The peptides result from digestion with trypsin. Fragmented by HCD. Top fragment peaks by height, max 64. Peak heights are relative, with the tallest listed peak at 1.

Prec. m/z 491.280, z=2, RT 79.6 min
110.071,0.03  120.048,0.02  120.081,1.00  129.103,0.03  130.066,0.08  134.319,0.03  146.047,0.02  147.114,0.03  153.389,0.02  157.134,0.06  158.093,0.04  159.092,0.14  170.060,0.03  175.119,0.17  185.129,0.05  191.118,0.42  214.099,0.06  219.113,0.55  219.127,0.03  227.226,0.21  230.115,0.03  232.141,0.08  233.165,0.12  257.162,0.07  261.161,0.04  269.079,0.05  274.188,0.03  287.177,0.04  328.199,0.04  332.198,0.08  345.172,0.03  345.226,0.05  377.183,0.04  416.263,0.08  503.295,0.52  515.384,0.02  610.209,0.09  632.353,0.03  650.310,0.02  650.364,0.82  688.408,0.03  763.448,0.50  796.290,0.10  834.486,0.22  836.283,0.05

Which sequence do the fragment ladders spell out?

Taking the precursor at m/z 491.280 with its charge of 2+, we get a neutral mass of 980.545 Da.

In the y series, reading runs from the C-terminus and begins at water plus a proton (19.018):
y1 175.119: +156.101 = R
y2 274.188: +99.069 = V
y3 345.226: +71.038 = A
y4 416.263: +71.037 = A
y5 503.295: +87.032 = S
y6 650.364: +147.069 = F
y7 763.448: +113.084 = L/I
y8 834.486: +71.038 = A
MH+ exceeds the last y ion by 147.07, corresponding to F

b series, reading in from the N-terminus, initial value a proton (1.007):
b2 219.113: +218.106 = a gap consistent with A + F
b3 332.198: +113.085 = L/I

Result: FALFSAAVR, 980.544 Da (calculated). The mass differences alone cannot distinguish L from I.

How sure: 99%
Fragment matches: imm F = 120.081 | int. AL-CO = 157.134 | y(1)-NH3 = 158.093 | y(1) = 175.119 | int. AL = 185.129 | a(2) = 191.118 | b(2) = 219.113 | int. SAA = 230.115 | int. LF-CO = 233.165 | y(2)-NH3 = 257.162 | int. LF = 261.161 | y(2) = 274.188 | y(3)-NH3 = 328.199 | b(3) = 332.198 | y(3) = 345.226 | int. FSAA = 377.183 | y(4) = 416.263 | y(5) = 503.295 | y(6)-H2O = 632.353 | y(6) = 650.364 | y(7) = 763.448 | y(8) = 834.486